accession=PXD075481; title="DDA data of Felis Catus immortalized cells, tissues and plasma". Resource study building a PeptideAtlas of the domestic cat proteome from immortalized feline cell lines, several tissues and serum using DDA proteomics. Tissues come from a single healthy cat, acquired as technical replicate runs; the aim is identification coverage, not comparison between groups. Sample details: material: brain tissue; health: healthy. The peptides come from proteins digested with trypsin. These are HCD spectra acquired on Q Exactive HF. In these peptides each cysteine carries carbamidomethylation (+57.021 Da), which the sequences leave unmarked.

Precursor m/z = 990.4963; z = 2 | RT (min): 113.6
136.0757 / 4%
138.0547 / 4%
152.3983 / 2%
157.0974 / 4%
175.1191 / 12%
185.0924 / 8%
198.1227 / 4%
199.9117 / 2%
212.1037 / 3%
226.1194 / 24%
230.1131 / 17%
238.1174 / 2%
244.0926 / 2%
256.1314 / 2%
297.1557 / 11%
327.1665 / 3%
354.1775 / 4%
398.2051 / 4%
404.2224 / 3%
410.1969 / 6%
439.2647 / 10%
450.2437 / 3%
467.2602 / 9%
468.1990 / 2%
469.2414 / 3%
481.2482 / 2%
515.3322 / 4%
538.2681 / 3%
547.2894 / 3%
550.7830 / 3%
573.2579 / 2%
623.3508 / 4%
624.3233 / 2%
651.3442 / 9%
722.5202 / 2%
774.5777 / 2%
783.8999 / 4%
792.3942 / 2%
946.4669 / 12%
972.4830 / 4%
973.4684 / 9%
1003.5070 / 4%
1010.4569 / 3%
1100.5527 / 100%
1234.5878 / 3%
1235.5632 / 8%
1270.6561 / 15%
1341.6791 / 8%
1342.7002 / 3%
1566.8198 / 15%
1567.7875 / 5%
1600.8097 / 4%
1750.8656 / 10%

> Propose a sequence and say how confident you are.
TQPSPQAGLPGPGPAGYSAAR - secure

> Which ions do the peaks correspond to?
y12 = 1100.55 | internal QP = 226.12 | b2 = 230.11 | y17 = 1566.82 | y14 = 1270.66 | y1 = 175.12 | y10 = 946.47 | internal PQA = 297.16 | y19 = 1750.87 | internal PQAGL = 467.26 | y15 = 1341.68 | internal PS = 185.09 | y17^2 = 783.90 | internal QP-CO = 198.12 | y11 = 1003.51 | immonium Y = 136.08 | internal PS-CO = 157.10 | internal PQAG = 354.18 | b3 = 327.17 | y12^2 = 550.78 | b2-H2O = 212.10 | y4 = 404.22 | y8 = 792.39

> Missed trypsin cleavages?
Missed cleavages: none.

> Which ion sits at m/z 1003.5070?
m/z 1003.5070 corresponds to y11, i.e. the last 11 residues (GPGPAGYSAAR), charge 1+.

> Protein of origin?
phosphoinositide 5-phosphatase (SYNJ1, A0ABI7XMD3), residues 1174 to 1194.

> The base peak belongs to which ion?
Ion y12 is the peak at m/z 1100.5527: the last 12 residues (PGPGPAGYSAAR), charge 1+.